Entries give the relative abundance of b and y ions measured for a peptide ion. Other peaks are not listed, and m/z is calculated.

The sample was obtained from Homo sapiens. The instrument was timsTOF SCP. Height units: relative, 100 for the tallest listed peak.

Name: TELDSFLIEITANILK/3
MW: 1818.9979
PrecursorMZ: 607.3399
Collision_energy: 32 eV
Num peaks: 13
344.18 50 b3
373.28 79 y3
487.32 100 y4
546.24 53 b5
558.36 68 y5
659.41 56 y6
693.31 59 b6
772.49 77 y7
806.39 50 b7
901.54 31 y8
919.48 77 b8
1014.62 84 y9
1048.52 23 b9

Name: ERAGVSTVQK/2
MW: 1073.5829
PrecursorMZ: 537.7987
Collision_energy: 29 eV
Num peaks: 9
357.19 100 b3
475.29 55 y4
562.32 88 y5
600.31 57 b6
661.39 8 y6
701.36 72 b7
718.41 33 y7
800.43 71 b8
928.48 60 b9

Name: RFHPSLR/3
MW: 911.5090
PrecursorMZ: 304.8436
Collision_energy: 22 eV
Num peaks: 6
236.65 79 y4++
288.20 51 y2
304.18 57 b2
375.24 100 y3
441.24 55 b3
472.29 85 y4

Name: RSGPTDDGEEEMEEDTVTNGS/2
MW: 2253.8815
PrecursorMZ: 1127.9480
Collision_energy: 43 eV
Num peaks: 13
277.11 82 y3
378.16 99 y4
398.21 100 b4
477.23 52 y5
499.26 80 b5
578.28 40 y6
614.29 28 b6
729.32 47 b7
822.35 31 y8
951.39 16 y9
1173.47 46 b11
1340.52 19 y12
1677.62 17 b15

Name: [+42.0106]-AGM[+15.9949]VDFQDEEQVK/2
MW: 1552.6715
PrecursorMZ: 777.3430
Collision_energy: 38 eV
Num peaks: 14
246.18 51 y2
318.11 100 b3
374.24 32 y3
417.18 47 b4
503.28 45 y4
532.21 45 b5
632.33 31 y5
679.28 35 b6
747.35 44 y6
807.33 34 b7
875.41 39 y7
1022.48 23 y8
1137.51 24 y9
1236.57 4 y10

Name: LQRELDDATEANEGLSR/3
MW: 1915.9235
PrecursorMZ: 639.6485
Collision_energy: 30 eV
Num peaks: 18
242.15 38 b2
262.15 5 y2
378.21 39 b6++
432.26 54 y4
435.72 51 b7++
471.24 37 b8++
521.76 52 b9++
561.30 35 y5
586.28 39 b10++
621.80 100 b11++
675.34 25 y6
743.34 57 b13++
746.38 49 y7
755.40 23 b6
870.43 38 b7
875.42 32 y8
941.47 28 b8
976.47 33 y9

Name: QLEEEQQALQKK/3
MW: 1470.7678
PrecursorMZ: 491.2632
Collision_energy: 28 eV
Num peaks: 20
242.15 16 b2
275.21 18 y2
358.23 29 y6++
371.19 19 b3
403.27 25 y3
422.26 16 y7++
486.78 32 y8++
500.24 14 b4
516.35 55 y4
551.30 100 y9++
587.39 62 y5
615.82 80 y10++
629.28 32 b5
663.34 8 b11++
672.36 19 y11++
715.45 25 y6
757.34 10 b6
843.50 13 y7
972.55 4 y8
1101.59 24 y9

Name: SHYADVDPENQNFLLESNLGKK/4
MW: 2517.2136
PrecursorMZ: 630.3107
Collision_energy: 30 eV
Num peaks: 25
225.10 43 b2
323.70 31 y6++
332.23 30 y3
337.15 45 b6++
388.16 18 b3
388.22 40 y7++
394.66 24 b7++
443.19 36 b8++
444.76 38 y8++
445.31 18 y4
459.20 21 b4
501.30 19 y9++
559.36 11 y5
574.23 45 b5
631.86 14 y11++
646.39 18 y6
673.29 100 b6
695.89 27 y12++
752.91 44 y13++
775.43 60 y7
788.32 31 b7
817.43 36 y14++
865.96 26 y15++
888.51 39 y8
1001.60 24 y9

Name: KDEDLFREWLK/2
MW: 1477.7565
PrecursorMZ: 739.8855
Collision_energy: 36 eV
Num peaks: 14
244.13 98 b2
260.20 100 y2
373.17 61 b3
446.28 84 y3
488.20 99 b4
601.28 83 b5
731.42 80 y5
748.35 44 b6
878.49 54 y6
991.57 59 y7
1033.49 55 b8
1106.60 86 y8
1235.64 63 y9
1350.67 37 y10

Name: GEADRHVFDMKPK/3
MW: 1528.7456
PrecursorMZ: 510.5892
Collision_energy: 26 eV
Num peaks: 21
244.17 74 y2
333.65 82 b6++
372.26 26 y3
383.19 84 b7++
383.20 100 y6++
432.74 14 y7++
503.30 57 y4
514.23 59 b9++
529.24 84 b5
579.32 66 y9++
618.33 51 y5
643.80 69 b11++
666.30 71 b6
672.35 70 y11++
692.33 62 b12++
736.87 68 y12++
765.36 50 b7
765.40 34 y6
864.46 23 y7
912.43 70 b8
1027.46 30 b9

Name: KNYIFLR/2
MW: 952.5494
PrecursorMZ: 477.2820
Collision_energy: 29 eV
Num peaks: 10
243.15 25 b2
288.20 20 y2
406.21 34 b3
435.27 44 y3
519.29 21 b4
548.36 100 y4
666.36 23 b5
711.42 51 y5
779.45 8 b6
825.46 69 y6